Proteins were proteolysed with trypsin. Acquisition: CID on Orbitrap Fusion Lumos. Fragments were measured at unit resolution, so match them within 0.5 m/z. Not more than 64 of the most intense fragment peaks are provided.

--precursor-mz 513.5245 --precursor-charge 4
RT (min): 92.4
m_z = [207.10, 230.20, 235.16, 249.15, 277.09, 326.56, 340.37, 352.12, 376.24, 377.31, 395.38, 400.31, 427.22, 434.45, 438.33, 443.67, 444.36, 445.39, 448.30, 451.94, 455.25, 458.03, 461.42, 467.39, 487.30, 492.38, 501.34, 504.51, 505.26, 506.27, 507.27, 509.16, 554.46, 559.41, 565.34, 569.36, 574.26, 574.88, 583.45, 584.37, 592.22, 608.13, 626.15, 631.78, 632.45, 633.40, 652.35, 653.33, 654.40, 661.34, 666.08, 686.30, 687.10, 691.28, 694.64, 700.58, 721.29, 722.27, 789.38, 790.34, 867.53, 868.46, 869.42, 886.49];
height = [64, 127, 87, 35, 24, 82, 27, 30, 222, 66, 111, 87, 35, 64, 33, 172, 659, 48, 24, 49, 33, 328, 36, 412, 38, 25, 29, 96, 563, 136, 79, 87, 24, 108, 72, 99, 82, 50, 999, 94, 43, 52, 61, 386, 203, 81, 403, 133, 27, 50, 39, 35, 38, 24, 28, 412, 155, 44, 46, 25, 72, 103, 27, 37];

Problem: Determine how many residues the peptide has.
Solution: It has 11 residues.

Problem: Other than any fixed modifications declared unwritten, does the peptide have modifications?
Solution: Yes: a TMT 6/10/11-plex tag on the N-terminus, carbamidomethylation on C1, a TMT 6/10/11-plex tag on K6 and a TMT 6/10/11-plex tag on K11.

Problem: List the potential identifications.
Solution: (tmt)-C(cam)DSESK(tmt)PHFEK(tmt) - 0.99

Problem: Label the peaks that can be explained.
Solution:
- 583.45: b6²⁺
- 505.26: y2
- 467.39: b8³⁺
- 700.58: b8²⁺
- 652.35: y3
- 631.78: b7²⁺
- 376.24: y1
- 443.67: y5²⁺
- 721.29: b4
- 506.27: y2 13C
- 653.33: y3 13C
- 395.38: y4²⁺
- 559.41: b10³⁺
- 868.46: y5-H2O
- 509.16: precursor-H2O⁴⁺
- 326.56: y3²⁺
- 574.26: b3-H2O or b6-H2O²⁺
- 377.31: y1 13C
- 789.38: y4
- 722.27: b4 13C
- 592.22: b3
- 886.49: y5

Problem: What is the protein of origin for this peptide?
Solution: Kynurenine--oxoglutarate transaminase 3 (Kyat3, Q58FK9), residues 416 to 426; it is shared, with other genes numbering 1.

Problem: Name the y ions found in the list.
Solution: y1, y2, y3, y4 and y5.

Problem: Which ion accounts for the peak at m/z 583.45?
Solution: m/z 583.45 = b6²⁺; the first 6 residues (CDSESK), charge 2+.